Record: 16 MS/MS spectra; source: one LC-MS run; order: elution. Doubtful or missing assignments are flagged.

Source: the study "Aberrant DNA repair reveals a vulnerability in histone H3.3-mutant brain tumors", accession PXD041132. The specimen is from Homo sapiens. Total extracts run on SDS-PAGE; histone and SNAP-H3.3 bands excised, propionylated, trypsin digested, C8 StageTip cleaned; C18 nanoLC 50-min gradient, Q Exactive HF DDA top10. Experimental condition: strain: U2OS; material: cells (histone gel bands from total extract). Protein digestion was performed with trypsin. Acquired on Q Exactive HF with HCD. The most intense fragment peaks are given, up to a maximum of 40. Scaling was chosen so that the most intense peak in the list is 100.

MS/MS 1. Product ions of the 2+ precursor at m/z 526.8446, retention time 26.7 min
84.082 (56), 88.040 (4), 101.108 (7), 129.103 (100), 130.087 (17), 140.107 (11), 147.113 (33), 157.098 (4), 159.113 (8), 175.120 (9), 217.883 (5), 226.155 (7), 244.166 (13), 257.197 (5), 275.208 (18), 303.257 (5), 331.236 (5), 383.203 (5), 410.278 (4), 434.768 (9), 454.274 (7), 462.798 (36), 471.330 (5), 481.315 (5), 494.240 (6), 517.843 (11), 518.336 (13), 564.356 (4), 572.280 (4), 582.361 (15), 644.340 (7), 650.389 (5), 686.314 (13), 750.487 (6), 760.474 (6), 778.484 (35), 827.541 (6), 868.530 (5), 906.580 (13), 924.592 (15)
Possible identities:
- KPK[Propionyl]ATPVKK	0.90
Cleavages seen: 7 of 8
Stretches of unproven order: P6-V7
Peak assignments:
84.082 56 immonium K-NH3
88.040 4 ?
101.108 7 a1
129.103 100 y1-H2O
130.087 17 y1-NH3
140.107 11 ?
147.113 33 y1
157.098 4 ?
159.113 8 ?
175.120 9 ?
217.883 5 ?
226.155 7 b2
244.166 13 ?
257.197 5 y2-H2O
275.208 18 y2
303.257 5 ?
331.236 5 ?
383.203 5 ?
410.278 4 b3
434.768 9 ?
454.274 7 ?
462.798 36 y8²⁺
471.330 5 y4
481.315 5 b4
494.240 6 ?
517.843 11 precursor-H2O²⁺
518.336 13 precursor-NH3²⁺
564.356 4 b5-H2O
572.280 4 ?
582.361 15 b5
644.340 7 ?
650.389 5 internal PK[Propionyl]ATPV
686.314 13 ?
750.487 6 a7
760.474 6 b7-H2O
778.484 35 b7
827.541 6 y7
868.530 5 ?
906.580 13 b8
924.592 15 y8

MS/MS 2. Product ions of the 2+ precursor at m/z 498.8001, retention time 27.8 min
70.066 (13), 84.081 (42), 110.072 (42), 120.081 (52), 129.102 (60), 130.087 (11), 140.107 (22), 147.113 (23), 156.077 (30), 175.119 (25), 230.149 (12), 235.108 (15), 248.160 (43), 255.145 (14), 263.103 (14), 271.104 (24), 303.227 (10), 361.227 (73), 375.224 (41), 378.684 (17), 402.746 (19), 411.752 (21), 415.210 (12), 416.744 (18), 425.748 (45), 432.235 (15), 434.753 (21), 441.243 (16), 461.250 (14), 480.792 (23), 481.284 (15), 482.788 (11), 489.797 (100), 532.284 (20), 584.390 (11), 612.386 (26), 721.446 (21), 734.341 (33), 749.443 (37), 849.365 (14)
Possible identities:
- GRLTK[Propionyl]HTK	0.30
- none of these	0.70
Peak assignments:
70.066 13 ?
84.081 42 immonium K-NH3
110.072 42 immonium H
120.081 52 ?
129.102 60 y1-H2O
130.087 11 y1-NH3
140.107 22 ?
147.113 23 y1
156.077 30 ?
175.119 25 ?
230.149 12 y2-H2O
235.108 15 ?
248.160 43 y2
255.145 14 ?
263.103 14 ?
271.104 24 ?
303.227 10 ?
361.227 73 ?
375.224 41 b6²⁺
378.684 17 ?
402.746 19 ?
411.752 21 ?
415.210 12 ?
416.744 18 b7-H2O²⁺
425.748 45 b7²⁺
432.235 15 ?
434.753 21 ?
441.243 16 ?
461.250 14 ?
480.792 23 ?
481.284 15 ?
482.788 11 ?
489.797 100 precursor-H2O²⁺
532.284 20 ?
584.390 11 a5
612.386 26 b5
721.446 21 a6
734.341 33 ?
749.443 37 b6
849.365 14 ?

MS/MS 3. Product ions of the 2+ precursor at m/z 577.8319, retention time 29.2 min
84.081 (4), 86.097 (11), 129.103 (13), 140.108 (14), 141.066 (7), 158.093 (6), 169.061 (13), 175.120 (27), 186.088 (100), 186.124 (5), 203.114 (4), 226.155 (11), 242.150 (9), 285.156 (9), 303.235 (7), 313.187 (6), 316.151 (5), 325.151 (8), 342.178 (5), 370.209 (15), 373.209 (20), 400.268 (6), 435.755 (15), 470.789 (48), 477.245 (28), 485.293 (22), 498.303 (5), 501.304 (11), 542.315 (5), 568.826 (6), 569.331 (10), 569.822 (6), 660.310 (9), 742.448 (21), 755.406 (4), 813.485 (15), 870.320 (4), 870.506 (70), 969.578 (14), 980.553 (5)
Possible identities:
- ANVGAGK[Propionyl]KPKE	0.85
- none of these	0.15
Cleavages seen: 7 of 10
Stretches of unproven order: G6-K7, P9-E11
Peak assignments:
84.081 4 immonium K-NH3
86.097 11 ?
129.103 13 ?
140.108 14 ?
141.066 7 ?
158.093 6 a2
169.061 13 b2-NH3
175.120 27 ?
186.088 100 b2
186.124 5 ?
203.114 4 ?
226.155 11 internal KP
242.150 9 internal GK[Propionyl]
285.156 9 b3
303.235 7 ?
313.187 6 internal AGK[Propionyl]
316.151 5 ?
325.151 8 b4-NH3
342.178 5 b4
370.209 15 internal GAGK[Propionyl]
373.209 20 y3
400.268 6 ?
435.755 15 y8²⁺
470.789 48 ?
477.245 28 ?
485.293 22 y9²⁺
498.303 5 ?
501.304 11 y4
542.315 5 y10²⁺
568.826 6 precursor-H2O²⁺
569.331 10 ?
569.822 6 ?
660.310 9 ?
742.448 21 y6
755.406 4 ?
813.485 15 y7
870.320 4 ?
870.506 70 y8
969.578 14 y9
980.553 5 ?

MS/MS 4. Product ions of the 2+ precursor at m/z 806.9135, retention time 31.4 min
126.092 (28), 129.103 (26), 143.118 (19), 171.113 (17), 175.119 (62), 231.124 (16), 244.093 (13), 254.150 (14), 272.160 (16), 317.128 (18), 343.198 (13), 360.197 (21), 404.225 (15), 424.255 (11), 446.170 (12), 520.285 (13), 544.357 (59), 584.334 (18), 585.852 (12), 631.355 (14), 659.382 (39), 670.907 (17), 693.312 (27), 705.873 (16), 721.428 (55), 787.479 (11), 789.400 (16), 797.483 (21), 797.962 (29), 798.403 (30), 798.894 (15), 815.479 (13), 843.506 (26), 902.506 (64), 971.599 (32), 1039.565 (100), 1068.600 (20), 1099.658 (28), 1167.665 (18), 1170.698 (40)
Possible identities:
- MANEKHSK[Propionyl]NITQR	0.90
Cleavages seen: 9 of 12
Stretches of unproven order: M1-A2, N9-I10, T11-Q12
Peak assignments:
126.092 28 ?
129.103 26 ?
143.118 19 ?
171.113 17 ?
175.119 62 y1
231.124 16 ?
244.093 13 internal NE
254.150 14 internal SK[Propionyl]-H2O
272.160 16 internal SK[Propionyl]
317.128 18 b3
343.198 13 internal ITQ
360.197 21 ?
404.225 15 y3
424.255 11 ?
446.170 12 b4
520.285 13 y8²⁺
544.357 59 ?
584.334 18 y9²⁺
585.852 12 ?
631.355 14 y5
659.382 39 ?
670.907 17 ?
693.312 27 b6-H2O
705.873 16 y11²⁺
721.428 55 ?
787.479 11 ?
789.400 16 ?
797.483 21 ?
797.962 29 ?
798.403 30 precursor-NH3²⁺
798.894 15 ?
815.479 13 y6
843.506 26 ?
902.506 64 y7
971.599 32 ?
1039.565 100 y8
1068.600 20 ?
1099.658 28 ?
1167.665 18 y9
1170.698 40 ?

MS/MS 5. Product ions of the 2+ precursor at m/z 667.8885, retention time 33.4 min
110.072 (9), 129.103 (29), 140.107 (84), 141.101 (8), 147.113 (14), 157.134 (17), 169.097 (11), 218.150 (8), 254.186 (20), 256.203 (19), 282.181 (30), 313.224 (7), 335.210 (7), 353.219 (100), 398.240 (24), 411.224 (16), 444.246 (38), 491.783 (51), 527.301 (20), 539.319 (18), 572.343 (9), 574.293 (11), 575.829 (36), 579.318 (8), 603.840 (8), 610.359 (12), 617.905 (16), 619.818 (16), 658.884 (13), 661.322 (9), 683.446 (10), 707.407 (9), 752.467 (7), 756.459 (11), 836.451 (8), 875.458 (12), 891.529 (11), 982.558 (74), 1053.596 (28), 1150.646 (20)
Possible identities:
- K[Propionyl]PAPEKK[Propionyl]PAEK	0.60
- K[Propionyl]PAPEK[Propionyl]KPAEK	0.30
The site of the modification is ambiguous.
Peak assignments (best match):
110.072 9 ?
129.103 29 y1-H2O
140.107 84 ?
141.101 8 internal PA-CO
147.113 14 y1
157.134 17 a1
169.097 11 internal PA
218.150 8 ?
254.186 20 a2
256.203 19 ?
282.181 30 b2
313.224 7 internal KK[Propionyl]
335.210 7 b3-H2O
353.219 100 b3
398.240 24 ?
411.224 16 ?
444.246 38 y4
491.783 51 y8²⁺
527.301 20 y9²⁺
539.319 18 internal PEKK[Propionyl]
572.343 9 ?
574.293 11 ?
575.829 36 y10²⁺
579.318 8 b5
603.840 8 ?
610.359 12 y5-H2O
617.905 16 ?
619.818 16 ?
658.884 13 precursor-H2O²⁺
661.322 9 ?
683.446 10 ?
707.407 9 b6
752.467 7 ?
756.459 11 y6
836.451 8 ?
875.458 12 ?
891.529 11 b7
982.558 74 y8
1053.596 28 y9
1150.646 20 y10

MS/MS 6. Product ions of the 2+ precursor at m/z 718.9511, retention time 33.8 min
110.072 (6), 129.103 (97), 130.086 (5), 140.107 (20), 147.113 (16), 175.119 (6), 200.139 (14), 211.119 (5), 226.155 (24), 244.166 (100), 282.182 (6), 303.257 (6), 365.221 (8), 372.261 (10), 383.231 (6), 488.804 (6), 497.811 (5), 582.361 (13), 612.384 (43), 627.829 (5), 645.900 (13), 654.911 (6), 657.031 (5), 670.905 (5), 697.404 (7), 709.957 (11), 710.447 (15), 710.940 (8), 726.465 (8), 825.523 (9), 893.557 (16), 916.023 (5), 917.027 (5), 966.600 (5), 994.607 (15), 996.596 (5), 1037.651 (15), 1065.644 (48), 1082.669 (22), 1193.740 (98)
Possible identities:
- ARVTK[Propionyl]PK[Propionyl]TAKPK	0.90
Cleavages seen: 6 of 11
Stretches of unproven order: A1-K5, P6-K7
Peak assignments:
110.072 6 ?
129.103 97 y1-H2O
130.086 5 y1-NH3
140.107 20 ?
147.113 16 y1
175.119 6 ?
200.139 14 internal AK
211.119 5 b2-NH3
226.155 24 y2-H2O
244.166 100 y2
282.182 6 internal K[Propionyl]P
303.257 6 ?
365.221 8 internal TK[Propionyl]P-H2O
372.261 10 y3
383.231 6 internal TK[Propionyl]P
488.804 6 b8-H2O²⁺
497.811 5 b8²⁺
582.361 13 internal PK[Propionyl]TAK
612.384 43 b5
627.829 5 ?
645.900 13 b11²⁺
654.911 6 ?
657.031 5 ?
670.905 5 ?
697.404 7 ?
709.957 11 ?
710.447 15 ?
710.940 8 ?
726.465 8 ?
825.523 9 y7
893.557 16 b7
916.023 5 ?
917.027 5 ?
966.600 5 ?
994.607 15 b8
996.596 5 ?
1037.651 15 a9
1065.644 48 b9
1082.669 22 ?
1193.740 98 b10

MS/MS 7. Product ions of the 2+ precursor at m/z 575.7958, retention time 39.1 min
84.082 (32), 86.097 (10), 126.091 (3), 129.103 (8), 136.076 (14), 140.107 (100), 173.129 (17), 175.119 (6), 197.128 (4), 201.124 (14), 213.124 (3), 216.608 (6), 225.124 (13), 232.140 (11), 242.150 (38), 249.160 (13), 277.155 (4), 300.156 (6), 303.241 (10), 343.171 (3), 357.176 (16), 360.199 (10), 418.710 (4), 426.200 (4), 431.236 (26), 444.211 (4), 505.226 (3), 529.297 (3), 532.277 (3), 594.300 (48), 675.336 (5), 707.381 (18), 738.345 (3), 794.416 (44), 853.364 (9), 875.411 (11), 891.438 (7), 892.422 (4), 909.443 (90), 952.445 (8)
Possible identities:
- GK[Propionyl]DSLYAQGR	0.90
Cleavages seen: 8 of 9
Stretches of unproven order: G1-K2
Peak assignments:
84.082 32 ?
86.097 10 immonium L/I
126.091 3 ?
129.103 8 ?
136.076 14 immonium Y
140.107 100 ?
173.129 17 internal SL-CO
175.119 6 y1
197.128 4 ?
201.124 14 internal SL
213.124 3 ?
216.608 6 ?
225.124 13 b2-NH3
232.140 11 y2
242.150 38 b2
249.160 13 internal LY-CO
277.155 4 internal LY
300.156 6 internal K[Propionyl]D
303.241 10 ?
343.171 3 y3-NH3
357.176 16 b3
360.199 10 y3
418.710 4 ?
426.200 4 b4-H2O
431.236 26 y4
444.211 4 b4
505.226 3 ?
529.297 3 ?
532.277 3 ?
594.300 48 y5
675.336 5 ?
707.381 18 y6
738.345 3 ?
794.416 44 y7
853.364 9 ?
875.411 11 ?
891.438 7 y8-H2O
892.422 4 y8-NH3
909.443 90 y8
952.445 8 ?

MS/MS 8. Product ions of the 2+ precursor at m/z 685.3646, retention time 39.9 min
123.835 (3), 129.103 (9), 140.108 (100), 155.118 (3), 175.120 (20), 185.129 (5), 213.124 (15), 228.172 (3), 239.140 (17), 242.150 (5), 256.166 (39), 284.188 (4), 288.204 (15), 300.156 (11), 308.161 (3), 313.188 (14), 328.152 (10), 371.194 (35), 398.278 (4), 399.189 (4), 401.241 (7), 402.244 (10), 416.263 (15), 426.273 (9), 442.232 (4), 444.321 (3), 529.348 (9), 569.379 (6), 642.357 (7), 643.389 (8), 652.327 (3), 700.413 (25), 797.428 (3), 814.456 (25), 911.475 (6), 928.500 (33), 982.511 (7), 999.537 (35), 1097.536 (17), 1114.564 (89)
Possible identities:
- AK[Propionyl]DANNGNLQLR	0.90
Cleavages seen: 10 of 11
Stretches of unproven order: A1-K2
Peak assignments:
123.835 3 ?
129.103 9 ?
140.108 100 ?
155.118 3 ?
175.120 20 y1
185.129 5 ?
213.124 15 ?
228.172 3 a2
239.140 17 b2-NH3
242.150 5 internal LQ
256.166 39 b2
284.188 4 ?
288.204 15 y2
300.156 11 internal K[Propionyl]D
308.161 3 ?
313.188 14 ?
328.152 10 ?
371.194 35 b3
398.278 4 ?
399.189 4 ?
401.241 7 ?
402.244 10 ?
416.263 15 y3
426.273 9 ?
442.232 4 b4
444.321 3 ?
529.348 9 y4
569.379 6 ?
642.357 7 ?
643.389 8 y5
652.327 3 ?
700.413 25 y6
797.428 3 y7-NH3
814.456 25 y7
911.475 6 y8-NH3
928.500 33 y8
982.511 7 y9-NH3
999.537 35 y9
1097.536 17 y10-NH3
1114.564 89 y10

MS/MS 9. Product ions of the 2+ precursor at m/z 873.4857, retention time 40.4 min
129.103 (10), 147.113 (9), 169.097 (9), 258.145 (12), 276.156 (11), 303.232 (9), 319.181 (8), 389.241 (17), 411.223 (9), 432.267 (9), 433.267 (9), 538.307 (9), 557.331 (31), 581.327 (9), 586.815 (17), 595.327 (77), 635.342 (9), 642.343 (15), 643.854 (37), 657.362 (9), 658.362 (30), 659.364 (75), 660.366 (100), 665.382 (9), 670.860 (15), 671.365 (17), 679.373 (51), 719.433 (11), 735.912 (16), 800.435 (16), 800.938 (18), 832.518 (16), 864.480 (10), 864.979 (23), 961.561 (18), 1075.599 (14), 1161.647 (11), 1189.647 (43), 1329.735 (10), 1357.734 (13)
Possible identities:
- K[Propionyl]AIRGHLENNPALEK	0.75
- none of these	0.25
Peak assignments:
129.103 10 y1-H2O
147.113 9 y1
169.097 9 internal PA
258.145 12 y2-H2O
276.156 11 y2
303.232 9 ?
319.181 8 ?
389.241 17 y3
411.223 9 internal PALE
432.267 9 ?
433.267 9 ?
538.307 9 b9²⁺
557.331 31 y5
581.327 9 ?
586.815 17 b10-NH3²⁺
595.327 77 b10²⁺
635.342 9 b11-NH3²⁺
642.343 15 ?
643.854 37 b11²⁺
657.362 9 ?
658.362 30 ?
659.364 75 ?
660.366 100 ?
665.382 9 ?
670.860 15 b12-NH3²⁺
671.365 17 b12-NH3²⁺ 13C
679.373 51 b12²⁺
719.433 11 b6
735.912 16 b13²⁺
800.435 16 b14²⁺
800.938 18 b14²⁺ 13C
832.518 16 b7
864.480 10 precursor-H2O²⁺
864.979 23 precursor-NH3²⁺
961.561 18 b8
1075.599 14 b9
1161.647 11 a10
1189.647 43 b10
1329.735 10 a12
1357.734 13 b12

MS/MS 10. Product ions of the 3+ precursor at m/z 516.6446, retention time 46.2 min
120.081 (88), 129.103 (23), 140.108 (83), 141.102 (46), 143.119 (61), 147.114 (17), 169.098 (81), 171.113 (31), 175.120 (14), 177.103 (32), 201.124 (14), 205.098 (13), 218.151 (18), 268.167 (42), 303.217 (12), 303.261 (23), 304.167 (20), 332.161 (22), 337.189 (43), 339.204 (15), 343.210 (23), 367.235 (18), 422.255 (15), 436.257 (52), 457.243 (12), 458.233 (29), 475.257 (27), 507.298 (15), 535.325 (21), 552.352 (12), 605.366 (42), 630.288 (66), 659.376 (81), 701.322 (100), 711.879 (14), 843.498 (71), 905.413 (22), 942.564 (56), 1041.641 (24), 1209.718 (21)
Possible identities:
- VAPAPAVVK[Propionyl]K[Propionyl]QEAK	0.90
Cleavages seen: 11 of 13
Stretches of unproven order: V1-A2, Q11-E12
Peak assignments:
120.081 88 ?
129.103 23 y1-H2O
140.108 83 ?
141.102 46 internal AP-CO
143.119 61 a2
147.114 17 y1
169.098 81 internal AP
171.113 31 b2
175.120 14 ?
177.103 32 ?
201.124 14 y2-NH3
205.098 13 ?
218.151 18 y2
268.167 42 b3
303.217 12 ?
303.261 23 ?
304.167 20 ?
332.161 22 ?
337.189 43 internal APAP
339.204 15 b4
343.210 23 ?
367.235 18 internal PAVV
422.255 15 y6²⁺
436.257 52 b5
457.243 12 y4-H2O
458.233 29 ?
475.257 27 y4
507.298 15 b6
535.325 21 internal PAPAVV
552.352 12 ?
605.366 42 y10²⁺
630.288 66 ?
659.376 81 y5
701.322 100 ?
711.879 14 ?
843.498 71 y6
905.413 22 ?
942.564 56 y7
1041.641 24 y8
1209.718 21 y10

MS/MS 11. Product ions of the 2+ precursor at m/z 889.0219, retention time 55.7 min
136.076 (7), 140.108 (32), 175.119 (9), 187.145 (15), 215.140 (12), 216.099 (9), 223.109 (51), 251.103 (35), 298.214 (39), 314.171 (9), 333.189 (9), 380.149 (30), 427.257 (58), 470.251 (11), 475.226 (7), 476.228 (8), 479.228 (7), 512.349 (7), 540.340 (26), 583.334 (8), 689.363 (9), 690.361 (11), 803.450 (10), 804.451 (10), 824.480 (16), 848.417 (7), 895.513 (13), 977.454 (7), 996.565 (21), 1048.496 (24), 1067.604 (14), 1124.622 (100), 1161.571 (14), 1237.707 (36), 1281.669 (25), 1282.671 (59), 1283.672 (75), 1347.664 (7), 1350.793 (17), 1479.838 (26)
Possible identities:
- LK[Propionyl]ELIGATAGK[Propionyl]LHTGR	0.90
Cleavages seen: 12 of 15
Stretches of unproven order: L1-K2, G10-K11, T14-G15
Peak assignments:
136.076 7 ?
140.108 32 ?
175.119 9 y1
187.145 15 ?
215.140 12 ?
216.099 9 ?
223.109 51 ?
251.103 35 ?
298.214 39 b2
314.171 9 internal K[Propionyl]E
333.189 9 y3
380.149 30 ?
427.257 58 b3
470.251 11 y4
475.226 7 ?
476.228 8 ?
479.228 7 ?
512.349 7 a4
540.340 26 b4
583.334 8 y5
689.363 9 ?
690.361 11 ?
803.450 10 ?
804.451 10 ?
824.480 16 y7
848.417 7 ?
895.513 13 y8
977.454 7 ?
996.565 21 y9
1048.496 24 ?
1067.604 14 y10
1124.622 100 y11
1161.571 14 ?
1237.707 36 y12
1281.669 25 ?
1282.671 59 ?
1283.672 75 ?
1347.664 7 ?
1350.793 17 y13
1479.838 26 y14

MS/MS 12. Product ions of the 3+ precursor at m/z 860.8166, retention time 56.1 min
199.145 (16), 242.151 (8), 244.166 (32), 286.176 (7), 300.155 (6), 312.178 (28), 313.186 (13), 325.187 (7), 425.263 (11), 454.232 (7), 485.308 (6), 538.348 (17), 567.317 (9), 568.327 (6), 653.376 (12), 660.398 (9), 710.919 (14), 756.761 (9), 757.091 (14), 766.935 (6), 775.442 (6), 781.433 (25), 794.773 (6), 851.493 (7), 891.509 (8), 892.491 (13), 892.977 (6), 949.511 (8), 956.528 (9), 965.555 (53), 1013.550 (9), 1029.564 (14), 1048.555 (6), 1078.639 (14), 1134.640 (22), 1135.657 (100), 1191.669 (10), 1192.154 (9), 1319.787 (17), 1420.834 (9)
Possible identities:
- VVNPLFEKRPK[Propionyl]NFGIGQDIQPK	0.15
- VVNPLFEK[Propionyl]RPKNFGIGQDIQPK	0.15
- none of these	0.70
The site of the modification is ambiguous.
Peak assignments (best match):
199.145 16 b2
242.151 8 ?
244.166 32 y2
286.176 7 ?
300.155 6 ?
312.178 28 ?
313.186 13 b3
325.187 7 internal NPL
425.263 11 ?
454.232 7 internal DIQP
485.308 6 y4
538.348 17 ?
567.317 9 ?
568.327 6 ?
653.376 12 b6-NH3
660.398 9 ?
710.919 14 ?
756.761 9 y19³⁺
757.091 14 y19³⁺ 13C
766.935 6 ?
775.442 6 ?
781.433 25 b7-H2O
794.773 6 y20³⁺
851.493 7 ?
891.509 8 y15²⁺
892.491 13 ?
892.977 6 ?
949.511 8 ?
956.528 9 ?
965.555 53 ?
1013.550 9 ?
1029.564 14 y17²⁺
1048.555 6 b18²⁺
1078.639 14 ?
1134.640 22 y19²⁺
1135.657 100 ?
1191.669 10 y20²⁺
1192.154 9 ?
1319.787 17 ?
1420.834 9 ?

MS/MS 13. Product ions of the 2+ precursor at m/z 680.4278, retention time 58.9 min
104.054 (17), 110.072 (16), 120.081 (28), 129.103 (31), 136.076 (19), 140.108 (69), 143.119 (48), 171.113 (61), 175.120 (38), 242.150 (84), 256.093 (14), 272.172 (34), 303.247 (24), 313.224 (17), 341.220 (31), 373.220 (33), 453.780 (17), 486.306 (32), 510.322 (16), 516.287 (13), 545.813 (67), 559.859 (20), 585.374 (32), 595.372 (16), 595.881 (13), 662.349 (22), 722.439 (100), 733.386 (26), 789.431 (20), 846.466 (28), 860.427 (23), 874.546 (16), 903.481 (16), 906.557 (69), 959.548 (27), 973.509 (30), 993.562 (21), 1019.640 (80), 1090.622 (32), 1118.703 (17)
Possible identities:
- GLAVLK[Propionyl]HVLTPR	0.90
Cleavages seen: 10 of 11
Stretches of unproven order: G1-L2
Peak assignments:
104.054 17 ?
110.072 16 immonium H
120.081 28 ?
129.103 31 ?
136.076 19 ?
140.108 69 ?
143.119 48 a2
171.113 61 b2
175.120 38 y1
242.150 84 b3
256.093 14 ?
272.172 34 y2
303.247 24 ?
313.224 17 a4
341.220 31 b4
373.220 33 y3
453.780 17 y7²⁺
486.306 32 y4
510.322 16 y8²⁺
516.287 13 ?
545.813 67 ?
559.859 20 y9²⁺
585.374 32 y5
595.372 16 y10²⁺
595.881 13 ?
662.349 22 ?
722.439 100 y6
733.386 26 ?
789.431 20 ?
846.466 28 ?
860.427 23 ?
874.546 16 b8
903.481 16 ?
906.557 69 y7
959.548 27 ?
973.509 30 ?
993.562 21 ?
1019.640 80 y8
1090.622 32 ?
1118.703 17 y9

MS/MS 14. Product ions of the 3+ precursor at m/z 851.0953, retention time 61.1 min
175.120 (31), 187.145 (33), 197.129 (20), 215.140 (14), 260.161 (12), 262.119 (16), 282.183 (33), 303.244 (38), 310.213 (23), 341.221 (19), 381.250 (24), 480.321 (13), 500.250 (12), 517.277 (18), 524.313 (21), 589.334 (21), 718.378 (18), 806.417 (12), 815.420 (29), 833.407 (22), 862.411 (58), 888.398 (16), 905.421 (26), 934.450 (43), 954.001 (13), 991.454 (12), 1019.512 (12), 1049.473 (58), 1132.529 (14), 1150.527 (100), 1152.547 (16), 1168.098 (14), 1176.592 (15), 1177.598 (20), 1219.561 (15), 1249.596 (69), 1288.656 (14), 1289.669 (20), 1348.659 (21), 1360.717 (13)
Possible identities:
- GVFNVQM[Oxidation]EPK[Propionyl]VVTDTDETELAR via the M+1 peak	0.85
- none of these	0.15
Cleavages seen: 11 of 21
Stretches of unproven order: G1-V5, Q6-E8, P9-K10, T18-A21
Peak assignments:
175.120 31 y1
187.145 33 ?
197.129 20 ?
215.140 14 ?
260.161 12 ?
262.119 16 internal FN
282.183 33 internal PK[Propionyl]
303.244 38 ?
310.213 23 ?
341.221 19 ?
381.250 24 internal PK[Propionyl]V
480.321 13 internal PK[Propionyl]VV
500.250 12 b5-NH3
517.277 18 b5
524.313 21 ?
589.334 21 y5
718.378 18 y6
806.417 12 y14-H2O²⁺
815.420 29 y14²⁺
833.407 22 y7
862.411 58 ?
888.398 16 ?
905.421 26 ?
934.450 43 y8
954.001 13 ?
991.454 12 ?
1019.512 12 ?
1049.473 58 y9
1132.529 14 y10-H2O
1150.527 100 y10
1152.547 16 ?
1168.098 14 ?
1176.592 15 ?
1177.598 20 ?
1219.561 15 ?
1249.596 69 y11
1288.656 14 ?
1289.669 20 ?
1348.659 21 y12
1360.717 13 ?

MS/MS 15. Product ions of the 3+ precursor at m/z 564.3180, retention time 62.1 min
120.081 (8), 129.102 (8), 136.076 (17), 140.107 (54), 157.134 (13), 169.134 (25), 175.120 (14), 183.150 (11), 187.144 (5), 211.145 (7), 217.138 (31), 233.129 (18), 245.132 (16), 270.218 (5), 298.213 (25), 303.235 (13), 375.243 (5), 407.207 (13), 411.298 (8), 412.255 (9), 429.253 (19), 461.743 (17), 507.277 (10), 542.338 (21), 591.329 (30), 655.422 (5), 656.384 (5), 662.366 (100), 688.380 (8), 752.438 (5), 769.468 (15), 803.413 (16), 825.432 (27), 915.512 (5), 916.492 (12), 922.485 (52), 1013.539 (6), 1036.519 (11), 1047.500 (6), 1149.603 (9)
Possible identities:
- IMLK[Propionyl]LNPYAK[Propionyl]TMR	0.90
Cleavages seen: 9 of 12
Stretches of unproven order: I1-M2, L3-K4, T11-M12
Peak assignments:
120.081 8 ?
129.102 8 ?
136.076 17 immonium Y
140.107 54 ?
157.134 13 ?
169.134 25 ?
175.120 14 y1
183.150 11 ?
187.144 5 ?
211.145 7 ?
217.138 31 a2
233.129 18 ?
245.132 16 b2
270.218 5 internal LK[Propionyl]-CO
298.213 25 internal LK[Propionyl]
303.235 13 ?
375.243 5 ?
407.207 13 y3
411.298 8 internal LK[Propionyl]L
412.255 9 internal K[Propionyl]LN
429.253 19 internal MLK[Propionyl]
461.743 17 y7²⁺
507.277 10 ?
542.338 21 b4
591.329 30 y4
655.422 5 b5
656.384 5 ?
662.366 100 y5
688.380 8 ?
752.438 5 b6-NH3
769.468 15 b6
803.413 16 ?
825.432 27 y6
915.512 5 ?
916.492 12 ?
922.485 52 y7
1013.539 6 ?
1036.519 11 y8
1047.500 6 ?
1149.603 9 y9

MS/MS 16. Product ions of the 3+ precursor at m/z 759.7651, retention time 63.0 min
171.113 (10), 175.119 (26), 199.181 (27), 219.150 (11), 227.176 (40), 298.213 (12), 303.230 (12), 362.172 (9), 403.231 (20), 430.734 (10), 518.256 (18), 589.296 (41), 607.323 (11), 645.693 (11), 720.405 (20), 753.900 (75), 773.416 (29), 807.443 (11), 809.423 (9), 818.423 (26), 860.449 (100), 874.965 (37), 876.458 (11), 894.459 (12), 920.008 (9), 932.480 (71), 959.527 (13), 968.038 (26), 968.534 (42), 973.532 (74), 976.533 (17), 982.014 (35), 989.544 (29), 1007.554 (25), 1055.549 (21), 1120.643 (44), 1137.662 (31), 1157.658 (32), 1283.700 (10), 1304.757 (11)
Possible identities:
- VQIEHISSLIK[Propionyl]LSK[Propionyl]ADVER	0.90
Cleavages seen: 13 of 18
Stretches of unproven order: V1-H5, V17-E18
Peak assignments:
171.113 10 ?
175.119 26 y1
199.181 27 internal LI-CO
219.150 11 ?
227.176 40 internal LI
298.213 12 internal IK[Propionyl]
303.230 12 ?
362.172 9 ?
403.231 20 y3
430.734 10 y7²⁺
518.256 18 y4
589.296 41 y5
607.323 11 b5
645.693 11 ?
720.405 20 b6
753.900 75 ?
773.416 29 y6
807.443 11 b7
809.423 9 ?
818.423 26 ?
860.449 100 y7
874.965 37 ?
876.458 11 b8-H2O
894.459 12 b8
920.008 9 ?
932.480 71 ?
959.527 13 ?
968.038 26 ?
968.534 42 ?
973.532 74 y8
976.533 17 ?
982.014 35 ?
989.544 29 b9-H2O
1007.554 25 b9
1055.549 21 ?
1120.643 44 b10
1137.662 31 ?
1157.658 32 y9
1283.700 10 ?
1304.757 11 b11